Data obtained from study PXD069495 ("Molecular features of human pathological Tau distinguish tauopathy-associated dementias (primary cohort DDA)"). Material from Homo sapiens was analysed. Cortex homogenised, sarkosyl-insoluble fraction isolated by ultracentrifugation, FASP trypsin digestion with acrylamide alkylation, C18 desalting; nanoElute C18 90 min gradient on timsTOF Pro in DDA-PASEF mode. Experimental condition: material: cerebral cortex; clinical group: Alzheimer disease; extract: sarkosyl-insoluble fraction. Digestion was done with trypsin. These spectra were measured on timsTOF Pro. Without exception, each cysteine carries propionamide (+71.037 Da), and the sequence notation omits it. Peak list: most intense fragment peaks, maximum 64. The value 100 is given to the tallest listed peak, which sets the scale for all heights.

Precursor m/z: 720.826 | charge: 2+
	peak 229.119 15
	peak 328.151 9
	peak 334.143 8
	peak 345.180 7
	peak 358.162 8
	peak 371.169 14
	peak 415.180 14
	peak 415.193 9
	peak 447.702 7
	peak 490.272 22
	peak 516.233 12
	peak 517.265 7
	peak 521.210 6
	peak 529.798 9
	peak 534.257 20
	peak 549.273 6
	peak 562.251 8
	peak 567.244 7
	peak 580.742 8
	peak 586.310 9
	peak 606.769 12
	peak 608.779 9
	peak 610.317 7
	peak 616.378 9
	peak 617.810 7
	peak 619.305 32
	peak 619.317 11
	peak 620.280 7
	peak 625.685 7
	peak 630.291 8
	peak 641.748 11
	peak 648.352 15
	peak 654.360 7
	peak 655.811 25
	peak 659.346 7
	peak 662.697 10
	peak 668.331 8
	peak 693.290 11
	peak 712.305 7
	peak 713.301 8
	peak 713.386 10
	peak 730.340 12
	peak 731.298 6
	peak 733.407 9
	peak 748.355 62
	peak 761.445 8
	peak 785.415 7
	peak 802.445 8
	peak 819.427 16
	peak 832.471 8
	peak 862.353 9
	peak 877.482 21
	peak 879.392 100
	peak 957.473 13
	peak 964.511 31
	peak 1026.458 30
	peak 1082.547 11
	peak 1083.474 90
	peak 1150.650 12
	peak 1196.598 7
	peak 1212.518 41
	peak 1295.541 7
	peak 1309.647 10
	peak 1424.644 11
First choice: DIEGFMEENQTK (prob. 99%)
PTMs: none | Elemental formula: C60H93N15O24S | Theoretical neutral mass: 1439.6239 Da | Bonds covered: 7 of 11 | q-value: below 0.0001 | Species: Homo sapiens | Neutral mass: 1439.637 Da | Stretches of unproven order: D1-I2, N9-K12
Interpreted peaks:
	peak 229.119 15 b2
	peak 328.151 9 unassigned
	peak 334.143 8 EGF internal
	peak 345.180 7 unassigned
	peak 358.162 8 b3
	peak 371.169 14 unassigned
	peak 415.180 14 b4
	peak 415.193 9 unassigned
	peak 447.702 7 unassigned
	peak 490.272 22 y4
	peak 516.233 12 unassigned
	peak 517.265 7 unassigned
	peak 521.210 6 unassigned
	peak 529.798 9 unassigned
	peak 534.257 20 a5
	peak 549.273 6 unassigned
	peak 562.251 8 b5
	peak 567.244 7 unassigned
	peak 580.742 8 unassigned
	peak 586.310 9 unassigned
	peak 606.769 12 y10²⁺
	peak 608.779 9 unassigned
	peak 610.317 7 unassigned
	peak 616.378 9 unassigned
	peak 617.810 7 unassigned
	peak 619.305 32 y5
	peak 619.317 11 unassigned
	peak 620.280 7 unassigned
	peak 625.685 7 unassigned
	peak 630.291 8 unassigned
	peak 641.748 11 unassigned
	peak 648.352 15 unassigned
	peak 654.360 7 unassigned
	peak 655.811 25 unassigned
	peak 659.346 7 unassigned
	peak 662.697 10 unassigned
	peak 668.331 8 unassigned
	peak 693.290 11 b6
	peak 712.305 7 parent-NH3²⁺
	peak 713.301 8 unassigned
	peak 713.386 10 unassigned
	peak 730.340 12 y6-H2O
	peak 731.298 6 unassigned
	peak 733.407 9 unassigned
	peak 748.355 62 y6
	peak 761.445 8 unassigned
	peak 785.415 7 unassigned
	peak 802.445 8 unassigned
	peak 819.427 16 unassigned
	peak 832.471 8 unassigned
	peak 862.353 9 y7-NH3
	peak 877.482 21 unassigned
	peak 879.392 100 y7
	peak 957.473 13 unassigned
	peak 964.511 31 unassigned
	peak 1026.458 30 y8
	peak 1082.547 11 unassigned
	peak 1083.474 90 y9
	peak 1150.650 12 unassigned
	peak 1196.598 7 unassigned
	peak 1212.518 41 y10
	peak 1295.541 7 unassigned
	peak 1309.647 10 unassigned
	peak 1424.644 11 unassigned